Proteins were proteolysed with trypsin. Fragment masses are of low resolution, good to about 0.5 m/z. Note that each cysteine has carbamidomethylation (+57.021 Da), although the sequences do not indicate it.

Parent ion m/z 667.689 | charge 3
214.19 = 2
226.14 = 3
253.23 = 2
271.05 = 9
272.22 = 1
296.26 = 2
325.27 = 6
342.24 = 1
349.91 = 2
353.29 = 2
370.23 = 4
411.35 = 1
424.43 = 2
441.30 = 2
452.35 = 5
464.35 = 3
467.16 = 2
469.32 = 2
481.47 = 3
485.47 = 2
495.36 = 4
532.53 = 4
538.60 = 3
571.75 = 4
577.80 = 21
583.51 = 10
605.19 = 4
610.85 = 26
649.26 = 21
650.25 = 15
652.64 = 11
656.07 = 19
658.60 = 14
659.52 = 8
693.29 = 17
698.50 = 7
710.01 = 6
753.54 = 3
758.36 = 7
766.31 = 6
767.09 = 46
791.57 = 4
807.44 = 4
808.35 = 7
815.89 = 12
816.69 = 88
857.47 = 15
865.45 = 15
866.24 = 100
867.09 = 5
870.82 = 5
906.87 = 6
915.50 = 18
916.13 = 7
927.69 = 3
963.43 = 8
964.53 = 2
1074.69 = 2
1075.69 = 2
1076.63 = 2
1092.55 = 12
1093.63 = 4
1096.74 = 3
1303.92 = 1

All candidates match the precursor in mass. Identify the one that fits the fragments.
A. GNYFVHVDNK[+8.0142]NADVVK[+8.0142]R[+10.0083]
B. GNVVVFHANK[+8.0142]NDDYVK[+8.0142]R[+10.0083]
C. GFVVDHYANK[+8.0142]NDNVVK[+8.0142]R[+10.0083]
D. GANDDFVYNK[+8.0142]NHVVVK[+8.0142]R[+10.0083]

Option B. Count the b and y ions that match: 5 for A, 20 for B, 1 for C and 1 for D.

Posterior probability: 99%
Peak identities: 271.05 = b3+ | 370.23 = b4+ | 452.35 = b5-NH3+ | 464.35 = y7++ | 469.32 = b5+ | 532.53 = y8++ | 577.80 = y14+++ | 583.51 = y4+ | 610.85 = y15+++ | 652.64 = b12++ | 693.29 = y11++ | 698.50 = y5+ | 710.01 = b13++ | 753.54 = b7+ | 767.09 = y12++ | 791.57 = b14++ | 816.69 = y13++ | 866.24 = y14++ | 915.50 = y15++ | 927.69 = y7+ | 1074.69 = b10+